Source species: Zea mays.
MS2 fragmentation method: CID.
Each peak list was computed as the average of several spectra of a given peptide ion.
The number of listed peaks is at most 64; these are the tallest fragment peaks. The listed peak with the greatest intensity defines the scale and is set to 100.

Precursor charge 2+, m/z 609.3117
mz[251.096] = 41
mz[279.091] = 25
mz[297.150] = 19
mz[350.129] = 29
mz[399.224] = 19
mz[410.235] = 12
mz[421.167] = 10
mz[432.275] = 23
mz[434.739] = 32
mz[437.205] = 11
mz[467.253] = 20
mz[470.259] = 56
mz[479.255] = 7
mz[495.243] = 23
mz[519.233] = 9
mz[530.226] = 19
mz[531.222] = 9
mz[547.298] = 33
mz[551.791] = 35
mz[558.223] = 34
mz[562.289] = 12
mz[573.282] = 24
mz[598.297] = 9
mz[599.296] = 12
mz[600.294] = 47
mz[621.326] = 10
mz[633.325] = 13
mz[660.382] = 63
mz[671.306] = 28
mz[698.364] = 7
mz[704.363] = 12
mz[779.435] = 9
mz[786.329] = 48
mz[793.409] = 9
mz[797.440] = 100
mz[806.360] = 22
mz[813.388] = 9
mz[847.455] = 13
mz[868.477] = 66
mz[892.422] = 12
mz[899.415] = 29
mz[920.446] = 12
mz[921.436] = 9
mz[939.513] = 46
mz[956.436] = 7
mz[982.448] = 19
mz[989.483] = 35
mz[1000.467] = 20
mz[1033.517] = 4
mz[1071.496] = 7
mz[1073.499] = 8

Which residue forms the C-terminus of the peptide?
Lysine [K].

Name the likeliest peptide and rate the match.
1) DYAAHLDLTAK (confidence 0.99)

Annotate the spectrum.
432.28 is y4 | 547.30 is y5 | 660.38 is y6 | 797.44 is y7 | 399.22 is y7^2 | 868.48 is y8 | 434.74 is y8^2 | 939.51 is y9 | 470.26 is y9^2 | 551.79 is y10^2 | 279.09 is b2 | 350.13 is b3 | 421.17 is b4 | 558.22 is b5 | 671.31 is b6 | 786.33 is b7 | 899.42 is b8 | 1000.47 is b9 | 1071.50 is b10 | 779.44 is y7-H2O | 982.45 is b9-H2O | 251.10 is a2 | 530.23 is a5 | 600.29 is prec-H2O^2 | 437.21 is internal AHLD | 479.26 is internal HLDL | 531.22 is a5 M+1